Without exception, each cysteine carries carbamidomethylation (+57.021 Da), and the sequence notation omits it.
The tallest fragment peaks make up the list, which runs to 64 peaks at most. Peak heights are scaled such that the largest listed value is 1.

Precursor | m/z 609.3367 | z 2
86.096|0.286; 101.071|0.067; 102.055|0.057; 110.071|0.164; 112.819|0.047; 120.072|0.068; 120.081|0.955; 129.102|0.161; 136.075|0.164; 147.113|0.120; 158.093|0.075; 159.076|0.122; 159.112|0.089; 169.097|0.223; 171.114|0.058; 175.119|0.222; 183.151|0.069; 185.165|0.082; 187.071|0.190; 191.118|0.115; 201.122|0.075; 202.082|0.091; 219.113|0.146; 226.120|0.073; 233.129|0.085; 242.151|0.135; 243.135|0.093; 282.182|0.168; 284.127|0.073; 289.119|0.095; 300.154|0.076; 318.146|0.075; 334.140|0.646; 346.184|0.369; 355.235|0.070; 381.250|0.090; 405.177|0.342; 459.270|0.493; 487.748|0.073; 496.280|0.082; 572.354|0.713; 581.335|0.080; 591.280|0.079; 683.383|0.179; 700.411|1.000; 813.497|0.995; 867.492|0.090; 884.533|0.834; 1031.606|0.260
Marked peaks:
175.119  y1 +R
346.184  y3 +GN
459.270  y4 +L
572.354  y5 +I
700.411  y6 +Q
813.497  y7 +L
884.533  y8 +A
1031.606  y9 +F
187.071  b2 +DA
334.140  b3 +F
405.177  b4 +A
158.093  y1-NH3
683.383  y6-NH3
159.076  a2
171.114  int. LG
191.118  int. AF-CO
219.113  int. AF
242.151  int. LQ
355.235  int. LQI
86.096  immonium L/I
101.071  immonium Q
120.081  immonium F
Proposed sequence: DAFALQILGNR 99%
Elemental formula: C54H88N16O16
Calculated mass: 1216.6564 Da
Matched intensity: 76%
Precursor neutral mass: 1216.659 Da
Order taken from the database: D1-A2, G9-N10

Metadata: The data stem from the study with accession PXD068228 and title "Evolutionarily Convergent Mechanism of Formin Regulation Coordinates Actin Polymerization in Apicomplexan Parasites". The sample under study is from Toxoplasma gondii ME49. Sample conditions: strain: ME49; extract: in-gel tryptic digest. The digesting enzyme was trypsin. Mass spectrometer: Orbitrap Eclipse.